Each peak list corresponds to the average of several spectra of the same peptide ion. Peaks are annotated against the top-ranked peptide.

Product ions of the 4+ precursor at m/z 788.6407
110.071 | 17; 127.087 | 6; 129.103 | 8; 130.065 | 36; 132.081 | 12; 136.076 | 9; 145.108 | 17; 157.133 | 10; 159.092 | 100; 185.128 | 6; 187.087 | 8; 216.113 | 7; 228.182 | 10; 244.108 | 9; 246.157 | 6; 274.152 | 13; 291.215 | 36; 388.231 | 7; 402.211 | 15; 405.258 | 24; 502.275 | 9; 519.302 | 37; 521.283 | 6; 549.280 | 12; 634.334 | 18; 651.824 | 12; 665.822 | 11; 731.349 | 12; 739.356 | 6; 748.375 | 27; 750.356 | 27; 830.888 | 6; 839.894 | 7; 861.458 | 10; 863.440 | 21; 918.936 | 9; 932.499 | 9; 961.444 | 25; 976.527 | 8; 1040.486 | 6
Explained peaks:
291.215  y1+
405.258  y2+
519.302  y3+
274.152  b1+
402.211  b2+
549.280  b3+
750.356  b5+
863.440  b6+
976.527  b7+
665.822  b10++
739.356  b11++
839.894  b14++
961.444  b16++
388.231  y2-NH3+
502.275  y3-NH3+
830.888  b14-H2O++
246.157  a1+
521.283  a3+
157.133  internal LA-CO
185.128  internal LA
216.113  internal GW-CO
244.108  internal GW
110.071  Imm-H
159.092  Imm-W
145.108  intact tag
Assignment: (itraq4)-EQFSNILC(cam)GHFGSGWGWLALNNNNK(itraq4)
Chance of being right: 99%
Runners-up: none in contention
Molecular formula: C136[13C]6H207N39[15N]2O39S | Theoretical neutral mass: 3150.5338 Da | Intensity explained: 70% | Source protein: Superoxide dismutase [Fe] (SODB, Q8IAY6) | Location: 109-133 | Organism: Plasmodium falciparum

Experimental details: The sample was sourced from Plasmodium falciparum. Peptide fragmentation: HCD.